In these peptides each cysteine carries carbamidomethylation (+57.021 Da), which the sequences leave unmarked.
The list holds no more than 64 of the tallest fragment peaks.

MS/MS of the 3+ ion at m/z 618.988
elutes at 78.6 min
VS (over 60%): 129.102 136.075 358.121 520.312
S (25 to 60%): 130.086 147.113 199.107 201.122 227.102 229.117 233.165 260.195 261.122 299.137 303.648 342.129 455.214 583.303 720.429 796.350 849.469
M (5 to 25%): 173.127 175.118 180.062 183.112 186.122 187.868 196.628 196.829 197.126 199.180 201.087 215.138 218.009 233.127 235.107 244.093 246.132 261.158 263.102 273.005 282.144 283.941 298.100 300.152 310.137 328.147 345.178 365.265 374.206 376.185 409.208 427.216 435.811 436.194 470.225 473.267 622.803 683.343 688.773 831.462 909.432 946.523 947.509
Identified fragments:
ion	m/z
y1-H2O+	129.102
y1-NH3+	130.086
immonium Y	136.075
y1+	147.113
y2+	260.195
a2+	299.137
PET-H2O internal	310.137
PET internal	328.147
PED internal	342.129
PYL internal	374.206
PETV internal	427.216
PEDL internal	455.214
KPED internal	470.225
y4+	520.312
y6+	720.429
b6+	796.350
y7-H2O+	831.462
y7+	849.469
b7+	909.432
y8+	946.523
Assignment: YYKPEDLPETVPYLK, probability 0.99
Monoisotopic mass: 1853.9451 Da
Explained intensity: 47%
Bond coverage: 7 of 14
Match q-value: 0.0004
Protein match: RNA/RNP complex-1-interacting phosphatase (DUSP11, O75319)
Residues: 99-113
Organism: Homo sapiens
Neutral mass: 1853.942 Da
Order not fixed by the main ion series: Y1-D6, T10-V11, P12-Y13

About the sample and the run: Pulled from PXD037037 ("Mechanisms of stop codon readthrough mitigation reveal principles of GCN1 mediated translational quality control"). Species in the dataset: Caenorhabditis elegans and Homo sapiens. The protease used was trypsin. Fragmentation: HCD; instrument: Q Exactive HF.